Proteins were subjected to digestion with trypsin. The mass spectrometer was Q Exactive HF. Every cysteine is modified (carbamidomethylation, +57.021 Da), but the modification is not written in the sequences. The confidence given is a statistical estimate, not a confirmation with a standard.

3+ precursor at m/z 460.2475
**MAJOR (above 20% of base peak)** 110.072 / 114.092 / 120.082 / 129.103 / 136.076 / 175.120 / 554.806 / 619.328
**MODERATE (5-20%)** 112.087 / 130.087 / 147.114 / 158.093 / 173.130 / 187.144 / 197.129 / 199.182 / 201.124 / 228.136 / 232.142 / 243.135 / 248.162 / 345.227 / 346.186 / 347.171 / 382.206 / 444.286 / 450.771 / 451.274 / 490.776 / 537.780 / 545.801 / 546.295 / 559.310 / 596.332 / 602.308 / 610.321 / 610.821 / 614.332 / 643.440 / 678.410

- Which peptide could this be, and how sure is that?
  [Acetyl]-VEQIRDHINGR (85%)

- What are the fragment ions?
  immonium H at 110.072 | immonium R-NH3 at 112.087 | a1 at 114.092 | y1-NH3 at 158.093 | y1 at 175.120 | internal IN at 228.136 | y2 at 232.142 | a2 at 243.135 | y3 at 346.186 | y8++ at 490.776 | y9-H2O++ at 545.801 | y9-NH3++ at 546.295 | y9++ at 554.806 | y5 at 596.332 | y10-H2O++ at 610.321 | y10-H2O++ M+1 at 610.821 | y10++ at 619.328

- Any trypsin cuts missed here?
  1 (after R5).